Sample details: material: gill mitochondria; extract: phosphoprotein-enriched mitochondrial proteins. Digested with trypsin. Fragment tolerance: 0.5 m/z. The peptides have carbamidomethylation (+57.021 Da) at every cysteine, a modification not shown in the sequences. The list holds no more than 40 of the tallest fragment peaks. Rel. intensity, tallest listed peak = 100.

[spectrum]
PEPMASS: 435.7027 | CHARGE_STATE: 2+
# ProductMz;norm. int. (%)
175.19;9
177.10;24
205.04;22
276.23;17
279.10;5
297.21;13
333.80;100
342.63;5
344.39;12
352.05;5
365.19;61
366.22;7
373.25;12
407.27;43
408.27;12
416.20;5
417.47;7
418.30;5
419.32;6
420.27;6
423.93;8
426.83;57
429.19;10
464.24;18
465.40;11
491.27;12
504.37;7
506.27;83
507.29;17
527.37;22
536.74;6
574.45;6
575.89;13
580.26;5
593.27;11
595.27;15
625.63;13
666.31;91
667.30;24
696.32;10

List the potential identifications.
1. GFCVMTR [confident, 99%]

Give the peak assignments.
* 175.19 = y1
* 177.10 = a2
* 205.04 = b2
* 276.23 = y2
* 333.80 = y5(2+)
* 365.19 = b3
* 366.22 = b3 M+1
* 407.27 = y3
* 408.27 = y3 M+1
* 426.83 = p-H2O(2+)
* 464.24 = b4
* 506.27 = y4
* 507.29 = y4 M+1
* 595.27 = b5
* 666.31 = y5
* 667.30 = y5 M+1
* 696.32 = b6

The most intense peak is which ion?
m/z 333.80 is y5(2+): the last 5 residues (CVMTR), charge 2+.

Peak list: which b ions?
b2, b3, b4, b5 and b6.

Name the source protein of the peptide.
Ubiquinone biosynthesis protein (A0A8W8JCR9), residues 305 to 311 (not unique: other genes encoding it, 3).